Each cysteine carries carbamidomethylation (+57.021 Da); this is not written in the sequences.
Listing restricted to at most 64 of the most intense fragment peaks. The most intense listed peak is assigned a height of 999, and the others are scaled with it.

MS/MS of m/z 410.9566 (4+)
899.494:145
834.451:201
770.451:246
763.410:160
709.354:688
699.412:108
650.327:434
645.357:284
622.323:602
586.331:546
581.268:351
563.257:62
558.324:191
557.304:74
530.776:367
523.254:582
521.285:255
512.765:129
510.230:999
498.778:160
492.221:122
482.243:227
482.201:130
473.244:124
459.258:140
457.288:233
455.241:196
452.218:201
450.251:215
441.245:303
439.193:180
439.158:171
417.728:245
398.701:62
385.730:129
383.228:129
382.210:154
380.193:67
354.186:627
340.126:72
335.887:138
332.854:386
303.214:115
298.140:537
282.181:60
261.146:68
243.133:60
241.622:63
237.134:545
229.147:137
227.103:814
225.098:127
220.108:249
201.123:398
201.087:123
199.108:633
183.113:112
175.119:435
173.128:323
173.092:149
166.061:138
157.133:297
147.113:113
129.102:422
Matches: {"VHSDAAPEAIEAM(+15.99)KR": 0.99}
Elemental formula: C68H113N21O24S | Mass error: -0.9 ppm | Backbone bonds with an ion: 11 of 14 | From protein: TIGR02647 family protein (VSAL_I1005, B6EIP6)
Fragment ions: {"510.23": "b5", "354.19": "y9+++", "586.33": "y5-CH4SO", "237.13": "b2", "298.14": "internal-APE", "175.12": "y1", "650.33": "y5", "530.78": "y9++", "581.27": "b6", "521.29": "y4", "770.45": "y7-CH4SO", "417.73": "y7++", "457.29": "y4-CH4SO", "450.25": "y3", "834.45": "y7", "439.19": "b4", "763.41": "y6", "498.78": "y9-CH4SO++", "382.21": "y6++", "899.49": "y8-CH4SO", "229.15": "y4-CH4SO++", "385.73": "y7-CH4SO++", "473.24": "y8-H2O++", "492.22": "b5-H2O", "303.21": "y2", "699.41": "y6-CH4SO", "340.13": "internal-HSD", "261.15": "y4++", "563.26": "b6-H2O"}

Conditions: The biological material was derived from Aliivibrio salmonicida LFI1238. Sample conditions: strain: LFI1238; medium: minimal medium with 1% beta-chitin as sole carbon source; time: mid-exponential phase. Digestion was done with trypsin. Setup: Q Exactive, HCD.